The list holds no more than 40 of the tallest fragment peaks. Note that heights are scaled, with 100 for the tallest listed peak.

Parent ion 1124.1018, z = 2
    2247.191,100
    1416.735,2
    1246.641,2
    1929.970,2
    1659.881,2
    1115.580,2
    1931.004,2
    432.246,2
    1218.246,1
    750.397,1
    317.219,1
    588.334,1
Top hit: LFGSIGTRDIADAVTAAGVDVAK - 60%; else another sequence or form - 40%
Identified fragments:
2247.191: precursor
1416.735: b14
1246.641: b12
1659.881: b17
1115.580: precursor-NH3++
1931.004: b20
432.246: y4
750.397: b15-H2O++
317.219: y3
588.334: y6

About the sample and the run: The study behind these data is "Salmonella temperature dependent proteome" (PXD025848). Biological source: Salmonella enterica subsp. enterica serovar Typhimurium str. 14028S. The proteins underwent trypsin digestion. Which instrument? Q Exactive.